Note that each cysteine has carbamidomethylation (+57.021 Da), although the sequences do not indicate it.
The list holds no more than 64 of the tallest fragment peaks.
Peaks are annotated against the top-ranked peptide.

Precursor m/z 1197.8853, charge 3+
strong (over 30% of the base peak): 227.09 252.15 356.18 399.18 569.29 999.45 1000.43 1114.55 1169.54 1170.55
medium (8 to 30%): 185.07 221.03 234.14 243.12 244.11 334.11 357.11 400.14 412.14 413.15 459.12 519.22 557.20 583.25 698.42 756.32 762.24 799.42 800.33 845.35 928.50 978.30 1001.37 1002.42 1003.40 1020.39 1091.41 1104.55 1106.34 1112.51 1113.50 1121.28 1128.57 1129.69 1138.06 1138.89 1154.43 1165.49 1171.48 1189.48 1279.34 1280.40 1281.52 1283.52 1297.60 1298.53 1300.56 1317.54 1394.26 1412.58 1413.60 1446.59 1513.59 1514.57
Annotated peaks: y2 +PK[Label:13C(6)15N(2)] 252.15, y3 +F 399.18, y5 +GL 569.29, y6 +E 698.42, y7 +T 799.42, y8 +E 928.50, y9 +A 999.45, y10 +I 1112.51, y11 +G 1169.54, y12 +Q 1297.60, y13 +D 1412.58, y14 +T 1513.59, y20^2 1138.06, b2 +GY 221.03, b3 +I 334.11, b9 1020.39, b12 +PAE 1317.54, y2-H2O 234.14, b9-NH3 1003.40, b12-NH3 1300.56, y3 M+1 400.14, y9 M+1 1000.43, y10 M+1 1113.50, y13 M+1 1413.60, y14 M+1 1514.57
Best candidate: GYILDTDQNPAEPEEYNETDQGIAETEGLFPK[Label:13C(6)15N(2)]
Match probability: 0.99
Mass error: +1.0 ppm | Cleavages seen: 16 of 31 | Protein match: Hemogen (HEMGN, Q9BXL5) | Position in protein: 269-300 | Protein's organism: Homo sapiens

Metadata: The biological material was derived from Homo sapiens. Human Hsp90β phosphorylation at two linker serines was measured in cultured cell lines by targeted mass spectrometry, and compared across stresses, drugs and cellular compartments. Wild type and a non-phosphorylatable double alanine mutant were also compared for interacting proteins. The mass spectrometer used for acquisition was Orbitrap Fusion. MS2 resolution: low (0.5 m/z tolerance).